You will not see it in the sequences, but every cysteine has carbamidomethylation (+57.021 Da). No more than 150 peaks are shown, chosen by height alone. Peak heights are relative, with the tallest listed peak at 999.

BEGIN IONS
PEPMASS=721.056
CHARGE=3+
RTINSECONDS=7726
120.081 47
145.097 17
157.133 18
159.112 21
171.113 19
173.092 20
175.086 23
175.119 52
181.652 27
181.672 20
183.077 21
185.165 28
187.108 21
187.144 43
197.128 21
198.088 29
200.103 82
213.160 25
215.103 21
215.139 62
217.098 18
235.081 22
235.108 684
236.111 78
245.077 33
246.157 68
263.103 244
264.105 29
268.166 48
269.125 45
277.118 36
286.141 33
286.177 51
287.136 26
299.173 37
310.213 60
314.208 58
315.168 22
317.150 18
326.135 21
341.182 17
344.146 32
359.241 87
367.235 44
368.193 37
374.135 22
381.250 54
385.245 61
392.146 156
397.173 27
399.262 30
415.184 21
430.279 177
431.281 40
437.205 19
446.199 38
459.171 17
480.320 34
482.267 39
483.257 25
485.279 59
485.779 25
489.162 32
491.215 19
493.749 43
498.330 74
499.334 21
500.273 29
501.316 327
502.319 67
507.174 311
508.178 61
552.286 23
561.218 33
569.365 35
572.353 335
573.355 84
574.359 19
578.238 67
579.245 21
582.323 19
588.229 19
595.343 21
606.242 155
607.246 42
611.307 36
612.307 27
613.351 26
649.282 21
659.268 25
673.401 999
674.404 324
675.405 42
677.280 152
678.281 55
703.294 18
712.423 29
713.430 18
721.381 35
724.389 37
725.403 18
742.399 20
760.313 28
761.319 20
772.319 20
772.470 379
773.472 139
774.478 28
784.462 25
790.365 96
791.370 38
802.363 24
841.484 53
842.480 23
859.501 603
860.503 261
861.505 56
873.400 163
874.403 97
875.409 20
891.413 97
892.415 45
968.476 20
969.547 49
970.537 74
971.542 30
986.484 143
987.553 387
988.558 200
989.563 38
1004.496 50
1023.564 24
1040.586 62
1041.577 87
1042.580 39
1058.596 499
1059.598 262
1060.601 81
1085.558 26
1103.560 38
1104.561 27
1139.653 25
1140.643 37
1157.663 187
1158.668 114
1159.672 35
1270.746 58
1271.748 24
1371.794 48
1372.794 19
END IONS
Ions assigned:
immonium F: 120.081
int. TA-CO: 145.097
int. SV-CO: 159.112
int. VA: 171.113
int. TA: 173.092
y1: 175.119
int. LV-CO: 185.165
int. SV: 187.108
int. LT-CO: 187.144
int. LT-H2O: 197.128
int. AQ: 200.103
int. LV: 213.160
int. DV: 215.103
int. LT: 215.139
a2: 235.108
a2 isotope: 236.111
int. ED: 245.077
y2: 246.157
b2: 263.103
b2 isotope: 264.105
int. ALT-H2O: 268.166
int. AQS-H2O: 269.125
int. FE: 277.118
int. DVA: 286.141
int. ALT: 286.177
int. AQS: 287.136
int. VAQ: 299.173
int. TLV: 314.208
int. QSV: 315.168
int. EDV-H2O: 326.135
int. EDV: 344.146
y3: 359.241
b3-H2O: 374.135
int. VALT: 385.245
b3: 392.146
int. ALTL: 399.262
int. EDVA: 415.184
y4: 430.279
y4 isotope: 431.281
y10-H2O 2+: 485.279
y10-H2O 2+ isotope: 485.779
b4-H2O: 489.162
int. FEDV: 491.215
y5: 501.316
y5 isotope: 502.319
b4: 507.174
b4 isotope: 508.178
y6: 572.353
y6 isotope: 573.355
y6 2nd isotope: 574.359
b5-H2O: 588.229
b5: 606.242
b5 isotope: 607.246
a6: 649.282
b6-H2O: 659.268
y7: 673.401
y7 isotope: 674.404
y7 2nd isotope: 675.405
b6: 677.280
b6 isotope: 678.281
y8: 772.470
y8 isotope: 773.472
y8 2nd isotope: 774.478
b7: 790.365
b7 isotope: 791.370
y9-H2O: 841.484
y9: 859.501
y9 isotope: 860.503
y9 2nd isotope: 861.505
b8-H2O: 873.400
b8-H2O isotope: 874.403
b8-H2O 2nd isotope: 875.409
b8: 891.413
b8 isotope: 892.415
y10-H2O: 969.547
y10-NH3: 970.537
y10-NH3 isotope: 971.542
b9-H2O: 986.484
y10: 987.553
y10 isotope: 988.558
y10 2nd isotope: 989.563
b9: 1004.496
y20 2+: 1023.564
y11-H2O: 1040.586
y11-NH3: 1041.577
y11-NH3 isotope: 1042.580
y11: 1058.596
y11 isotope: 1059.598
y11 2nd isotope: 1060.601
b10-H2O: 1085.558
b10: 1103.560
b10 isotope: 1104.561
y12-H2O: 1139.653
y12-NH3: 1140.643
y12: 1157.663
y12 isotope: 1158.668
y12 2nd isotope: 1159.672
y13: 1270.746
y13 isotope: 1271.748
y14: 1371.794
y14 isotope: 1372.794
Leading candidate: DFEDVALTLVAQSVTAAALAR
Confidence in the match: 0.99
Theoretical neutral mass: 2160.1426 Da | Intensity explained: 88% | Bonds covered: 20 of 20 | Protein match: L-aspartate oxidase (nadB, P9WJJ9) | Observed mass: 2160.146 Da | Residues whose order the peaks leave open: none

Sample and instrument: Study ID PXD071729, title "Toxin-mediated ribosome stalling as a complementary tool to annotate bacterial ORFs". The sample analysed here came from Mycobacterium tuberculosis H37Rv. For digestion, trypsin was used. What were the spectra measured on? Orbitrap Eclipse.